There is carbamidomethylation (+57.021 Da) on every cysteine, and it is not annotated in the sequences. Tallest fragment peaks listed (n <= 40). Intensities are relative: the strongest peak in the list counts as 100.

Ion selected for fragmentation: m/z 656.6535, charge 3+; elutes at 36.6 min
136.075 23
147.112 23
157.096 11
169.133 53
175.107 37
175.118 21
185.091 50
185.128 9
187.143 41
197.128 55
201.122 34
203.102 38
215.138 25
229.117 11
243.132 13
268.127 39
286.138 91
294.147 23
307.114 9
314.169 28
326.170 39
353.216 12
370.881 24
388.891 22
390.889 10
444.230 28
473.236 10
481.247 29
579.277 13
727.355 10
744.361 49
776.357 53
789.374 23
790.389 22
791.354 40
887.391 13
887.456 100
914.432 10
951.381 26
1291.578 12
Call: TTTLPVEFKCPDGEVM[+15.9949]K
Confidence: 90%
Competing matches: n/a
Calculated monoisotopic mass: 1966.9380 Da | Precursor error: +0.3 ppm | Explained intensity: 44% | Cleavages seen: 7 of 16 | From protein: CCN family member 2 (CCN2, P29279) | Residues: 298-314 | Measured neutral mass: 1966.939 Da | Order taken from the database: T3-L4, P5-K9, P11-D12, G13-V15
Labelled peaks: y1 at 147.112; a2 at 175.107; b2-H2O at 185.091; b2 at 203.102; b3-H2O at 286.138; y2 at 294.147; internal-PVE at 326.170; internal-PVEF at 473.236; y5 at 579.277; y7-CH4SO at 727.355; y13-CH4SO++ at 744.361; y13++ at 776.357; y7 at 791.354; y8-CH4SO at 887.391; y8 at 951.381

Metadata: The sample derives from Homo sapiens. Sample conditions: strain: MDA-MB-231; material: conditioned medium (secretome); method: SILAC, Q Exactive. The protease here was trypsin. Fragmentation was carried out by HCD.